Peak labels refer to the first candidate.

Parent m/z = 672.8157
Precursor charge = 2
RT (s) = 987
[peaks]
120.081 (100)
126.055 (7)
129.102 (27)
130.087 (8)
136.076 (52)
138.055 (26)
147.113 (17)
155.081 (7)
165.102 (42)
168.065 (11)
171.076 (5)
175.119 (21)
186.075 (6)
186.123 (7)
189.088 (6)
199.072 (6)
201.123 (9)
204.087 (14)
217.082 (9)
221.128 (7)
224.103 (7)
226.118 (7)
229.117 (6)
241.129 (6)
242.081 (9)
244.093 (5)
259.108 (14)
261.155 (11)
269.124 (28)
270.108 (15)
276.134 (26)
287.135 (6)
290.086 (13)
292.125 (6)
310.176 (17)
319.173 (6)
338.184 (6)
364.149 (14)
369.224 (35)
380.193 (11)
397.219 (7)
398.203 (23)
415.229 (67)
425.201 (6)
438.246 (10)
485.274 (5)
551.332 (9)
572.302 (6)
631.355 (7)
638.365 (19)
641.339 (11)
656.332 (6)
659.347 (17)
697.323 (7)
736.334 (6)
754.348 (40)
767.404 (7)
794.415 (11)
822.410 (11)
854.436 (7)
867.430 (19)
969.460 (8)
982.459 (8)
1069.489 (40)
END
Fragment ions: {"imm F": 120.081, "imm Y": 136.076, "y1": 175.119, "b2-NH3": 259.108, "b2": 276.134, "y3": 319.173, "y6": 697.323, "y7-H2O": 736.334, "y7": 754.348, "y8": 867.430, "y9": 982.459, "y10": 1069.489}
Proposed sequence: FQSDIGSYQSGR (99%)
PTMs: none; Calculated mass: 1343.6106 Da; Precursor mass error: +4.6 ppm; Explained intensity: 34%; Backbone bonds with an ion: 7 of 11; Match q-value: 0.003; Specificity: one end was not made by the enzyme; Order not shown by the fragments: F1-Q2, S7-Q9, S10-G11

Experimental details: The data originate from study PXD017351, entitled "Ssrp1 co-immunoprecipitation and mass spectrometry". Material from Mus musculus was analysed. Conditions of this sample: strain: E14 embryonic stem cells; material: cells; treatment: bait: 3HA-Ssrp1; extract: anti-HA immunoprecipitation. Digestion protease: trypsin. Which instrument and fragmentation? Q Exactive and HCD.